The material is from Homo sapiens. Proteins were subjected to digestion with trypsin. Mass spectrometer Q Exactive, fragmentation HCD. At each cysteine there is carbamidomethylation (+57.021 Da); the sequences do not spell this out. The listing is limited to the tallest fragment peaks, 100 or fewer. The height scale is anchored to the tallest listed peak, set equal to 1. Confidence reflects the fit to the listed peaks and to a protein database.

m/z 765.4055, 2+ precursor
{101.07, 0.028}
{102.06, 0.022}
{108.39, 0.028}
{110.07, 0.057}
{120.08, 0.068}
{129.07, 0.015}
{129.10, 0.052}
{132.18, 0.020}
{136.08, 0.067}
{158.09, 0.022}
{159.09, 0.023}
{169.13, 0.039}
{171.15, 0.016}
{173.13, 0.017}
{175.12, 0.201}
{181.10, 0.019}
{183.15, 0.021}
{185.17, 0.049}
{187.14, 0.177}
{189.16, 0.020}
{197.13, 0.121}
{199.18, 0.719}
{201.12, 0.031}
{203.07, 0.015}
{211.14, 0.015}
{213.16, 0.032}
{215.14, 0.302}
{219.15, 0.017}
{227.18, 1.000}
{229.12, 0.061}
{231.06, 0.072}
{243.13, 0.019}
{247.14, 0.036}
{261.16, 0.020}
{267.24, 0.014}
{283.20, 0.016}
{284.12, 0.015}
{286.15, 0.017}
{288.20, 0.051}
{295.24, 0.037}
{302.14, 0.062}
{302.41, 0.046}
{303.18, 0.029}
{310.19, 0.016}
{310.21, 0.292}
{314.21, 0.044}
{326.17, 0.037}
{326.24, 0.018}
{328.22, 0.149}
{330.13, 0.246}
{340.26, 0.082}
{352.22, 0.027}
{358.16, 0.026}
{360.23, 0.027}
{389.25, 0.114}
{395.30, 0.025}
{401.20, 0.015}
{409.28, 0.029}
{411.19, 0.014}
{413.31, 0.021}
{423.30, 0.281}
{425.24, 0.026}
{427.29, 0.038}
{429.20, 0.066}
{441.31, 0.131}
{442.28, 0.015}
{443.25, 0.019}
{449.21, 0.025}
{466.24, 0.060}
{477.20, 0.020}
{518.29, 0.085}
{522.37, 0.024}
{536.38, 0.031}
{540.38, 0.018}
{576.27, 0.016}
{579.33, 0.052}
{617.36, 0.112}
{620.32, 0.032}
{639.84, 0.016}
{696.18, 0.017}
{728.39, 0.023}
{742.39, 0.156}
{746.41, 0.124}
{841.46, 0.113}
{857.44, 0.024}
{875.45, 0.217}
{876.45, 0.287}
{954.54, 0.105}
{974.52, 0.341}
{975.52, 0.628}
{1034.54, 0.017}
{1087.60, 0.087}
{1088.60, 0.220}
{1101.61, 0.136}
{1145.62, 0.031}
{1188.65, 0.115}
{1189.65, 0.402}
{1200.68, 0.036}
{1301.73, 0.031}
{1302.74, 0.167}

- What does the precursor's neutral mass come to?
  The neutral mass is 1528.796 Da, from (m/z − 1.00728) × 2.

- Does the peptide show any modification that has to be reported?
  None.

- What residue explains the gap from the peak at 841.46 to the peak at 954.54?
  The residue matching the gap of 113.08 is leucine or isoleucine (L/I), residue mass 113.08.

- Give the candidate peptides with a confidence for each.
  {"DDVVFLVYLYQR": 0.99}

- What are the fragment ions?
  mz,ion
101.07,imm. Q
120.08,imm. F
136.08,imm. Y
158.09,y1-NH3
175.12,y1
203.07,a2
231.06,b2
286.15,y2-NH3
302.14,a3
303.18,y2
330.13,b3
401.20,a4
411.19,b4-H2O
429.20,b4
449.21,y3-NH3
466.24,y3
576.27,b5
579.33,y4
742.39,y5
841.46,y6
954.54,y7
1101.61,y8
1200.68,y9
Probable second peptide in the scan: ILITIVEEVETLR (2+, m/z 764.46): b2 227.18, y2 288.20, b3 340.26, y3 389.25, b4 441.31, y4 518.29, y5 617.36, y6 746.41, y7 875.45, y8 974.52, y9 1087.60, y10 1188.65, y11 1301.73